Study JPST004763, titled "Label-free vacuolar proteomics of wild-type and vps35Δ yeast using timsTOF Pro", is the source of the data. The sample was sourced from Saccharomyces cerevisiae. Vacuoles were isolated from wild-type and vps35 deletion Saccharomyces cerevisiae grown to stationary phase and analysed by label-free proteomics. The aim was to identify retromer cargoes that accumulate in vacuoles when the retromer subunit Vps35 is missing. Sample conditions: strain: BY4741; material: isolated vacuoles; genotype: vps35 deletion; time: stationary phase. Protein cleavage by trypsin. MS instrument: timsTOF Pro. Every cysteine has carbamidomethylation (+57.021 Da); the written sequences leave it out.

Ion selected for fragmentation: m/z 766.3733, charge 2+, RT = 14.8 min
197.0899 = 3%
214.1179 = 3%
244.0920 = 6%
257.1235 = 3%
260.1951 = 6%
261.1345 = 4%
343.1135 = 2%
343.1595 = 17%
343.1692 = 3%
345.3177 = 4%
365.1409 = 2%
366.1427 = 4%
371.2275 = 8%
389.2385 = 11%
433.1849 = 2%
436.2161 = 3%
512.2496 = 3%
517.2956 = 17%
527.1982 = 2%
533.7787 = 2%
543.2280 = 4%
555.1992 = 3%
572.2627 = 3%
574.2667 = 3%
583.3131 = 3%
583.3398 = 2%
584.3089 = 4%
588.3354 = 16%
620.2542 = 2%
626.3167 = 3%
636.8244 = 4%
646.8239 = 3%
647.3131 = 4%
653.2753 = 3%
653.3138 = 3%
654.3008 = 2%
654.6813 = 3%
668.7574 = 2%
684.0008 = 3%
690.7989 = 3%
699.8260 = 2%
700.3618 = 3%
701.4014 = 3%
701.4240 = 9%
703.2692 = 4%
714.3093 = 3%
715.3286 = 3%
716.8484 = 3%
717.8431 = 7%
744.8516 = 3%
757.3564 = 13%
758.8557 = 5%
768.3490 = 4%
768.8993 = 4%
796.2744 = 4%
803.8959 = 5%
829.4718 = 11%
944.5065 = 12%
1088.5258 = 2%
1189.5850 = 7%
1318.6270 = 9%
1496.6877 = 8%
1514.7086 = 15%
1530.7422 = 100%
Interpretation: VNEMNDQLAQELK
Certainty: 0.99
PTMs: none
Elemental formula: C63H106N18O24S
Theoretical neutral mass: 1530.7348 Da
Cleavages seen: 10 of 12
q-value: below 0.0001
Organism: Saccharomyces cerevisiae
Residues the ladder does not order: M4-N5, L12-K13
Fragment ions: y2 (260.1951); y3 (389.2385); y4 (517.2956); y5 (588.3354); y6 (701.4240); y7 (829.4718); y8 (944.5065); y10 (1189.5850); y11 (1318.6270); y12++ (716.8484); b2 (214.1179); b3 (343.1595); b6 (703.2692); y3-H2O (371.2275); b2-NH3 (197.0899); precursor-H2O++ (757.3564)